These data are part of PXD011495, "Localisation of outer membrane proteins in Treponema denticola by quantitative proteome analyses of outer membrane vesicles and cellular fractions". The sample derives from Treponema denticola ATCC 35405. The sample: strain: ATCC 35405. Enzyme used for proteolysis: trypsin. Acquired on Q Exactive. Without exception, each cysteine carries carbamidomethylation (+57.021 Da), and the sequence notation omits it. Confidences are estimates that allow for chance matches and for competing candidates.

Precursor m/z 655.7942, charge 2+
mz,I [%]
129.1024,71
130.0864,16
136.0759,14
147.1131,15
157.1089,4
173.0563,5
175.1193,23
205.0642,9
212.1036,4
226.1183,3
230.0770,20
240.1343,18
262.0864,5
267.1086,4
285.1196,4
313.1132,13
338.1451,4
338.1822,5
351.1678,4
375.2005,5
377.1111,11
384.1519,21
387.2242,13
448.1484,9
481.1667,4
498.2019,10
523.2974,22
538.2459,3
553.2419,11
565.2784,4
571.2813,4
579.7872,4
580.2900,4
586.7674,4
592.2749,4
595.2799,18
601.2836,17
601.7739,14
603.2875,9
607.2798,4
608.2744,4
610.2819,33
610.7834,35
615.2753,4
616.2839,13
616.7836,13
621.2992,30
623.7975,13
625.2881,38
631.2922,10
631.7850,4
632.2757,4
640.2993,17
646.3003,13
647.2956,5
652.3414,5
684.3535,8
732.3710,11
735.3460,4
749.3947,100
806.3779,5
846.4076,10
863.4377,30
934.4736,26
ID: N[Deamidated]GGM[Oxidation]ANPEGYRK [0.98]
Modified residues: deamidation on N1 and oxidation on M4; Elemental formula: C53H83N17O20S; Monoisotopic mass: 1309.5721 Da; Precursor error: +1.3 ppm; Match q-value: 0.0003; Species: Treponema denticola; Measured neutral mass: 1309.574 Da; Order taken from the database: N1-G2, G9-R11
Fragment ions:
  147.11 y1
  523.30 y4
  652.34 y5
  749.39 y6
  375.20 y6²⁺
  863.44 y7
  934.47 y8
  173.06 b2
  230.08 b3
  377.11 b4
  448.15 b5
  129.10 y1-H2O
  130.09 y1-NH3
  732.37 y6-NH3
  846.41 y7-NH3
  313.11 b4-CH4SO
  384.15 b5-CH4SO
  623.80 prec-CH4SO²⁺
  262.09 int GGM[Oxidation]
  603.29 int PEGYR
  136.08 imm(Y)